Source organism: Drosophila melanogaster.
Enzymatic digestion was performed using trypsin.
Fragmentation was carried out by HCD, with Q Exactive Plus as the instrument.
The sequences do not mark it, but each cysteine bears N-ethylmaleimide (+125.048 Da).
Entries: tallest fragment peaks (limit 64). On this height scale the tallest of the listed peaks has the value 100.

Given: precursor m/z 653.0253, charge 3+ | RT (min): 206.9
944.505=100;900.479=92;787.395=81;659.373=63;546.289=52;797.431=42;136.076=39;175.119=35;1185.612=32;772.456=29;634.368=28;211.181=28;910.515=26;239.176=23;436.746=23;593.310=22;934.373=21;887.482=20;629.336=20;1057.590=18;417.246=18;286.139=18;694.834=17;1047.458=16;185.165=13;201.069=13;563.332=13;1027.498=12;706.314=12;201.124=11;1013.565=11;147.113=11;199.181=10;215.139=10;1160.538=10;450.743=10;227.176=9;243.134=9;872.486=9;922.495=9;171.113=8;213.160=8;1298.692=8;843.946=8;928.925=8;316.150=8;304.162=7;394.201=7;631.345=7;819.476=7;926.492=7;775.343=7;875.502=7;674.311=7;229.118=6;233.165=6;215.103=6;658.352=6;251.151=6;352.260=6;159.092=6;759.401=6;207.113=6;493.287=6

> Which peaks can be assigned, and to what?
b2	171.113
y1	175.119
int(IL-CO)	199.181
int(DL-CO)	201.124
int(EI-CO)	215.139
int(IL)	227.176
int(DL)	229.118
int(EI)	243.134
int(LGD)	286.139
y2	304.162
b7++	394.201
y3	417.246
b8++	450.743
y4	546.289
b11++	593.310
b6	658.352
y5	659.373
a7	759.401
y6	772.456
b7	787.395
a8	872.486
y7	887.482
b8	900.479
y16++	922.495
y8-H2O	926.492
y8	944.505
b9	1013.565
y9	1057.590
b11	1185.612
b12	1298.692

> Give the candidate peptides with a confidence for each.
IGTRTEEILGDLLEIER [very strong]